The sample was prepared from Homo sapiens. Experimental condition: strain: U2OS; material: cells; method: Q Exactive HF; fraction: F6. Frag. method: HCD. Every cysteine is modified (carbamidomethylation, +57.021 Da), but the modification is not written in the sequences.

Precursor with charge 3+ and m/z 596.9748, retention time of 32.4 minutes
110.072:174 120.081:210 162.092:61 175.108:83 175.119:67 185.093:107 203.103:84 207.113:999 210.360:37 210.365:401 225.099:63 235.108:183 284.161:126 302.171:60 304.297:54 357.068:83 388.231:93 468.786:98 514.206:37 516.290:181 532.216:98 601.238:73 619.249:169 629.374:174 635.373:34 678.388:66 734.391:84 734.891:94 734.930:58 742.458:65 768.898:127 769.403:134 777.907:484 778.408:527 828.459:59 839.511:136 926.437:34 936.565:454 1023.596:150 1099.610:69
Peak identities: imm H at 110.072, imm F at 120.081, y1 at 175.119, int(SP) at 185.093, a2 at 207.113, int(SH) at 225.099, b2 at 235.108, y3 at 388.231, y8++ at 468.786, y4 at 516.290, y5 at 629.374, y13++ at 734.391, y13++ iso1 at 734.891, y6 at 742.458, y14-H2O++ at 768.898, y14-H2O++ iso1 at 769.403, y14++ at 777.907, y14++ iso1 at 778.408, y7 at 839.511, y8 at 936.565, y9 at 1023.596
Putative peptide: SFSGYSHSPPLLQVNR, probability 0.99
Mods: none
Elemental formula: C80H121N23O24
Monoisotopic mass: 1787.8955 Da
Explained intensity: 73%
Bond coverage: 10 of 15
Precursor neutral mass: 1787.903 Da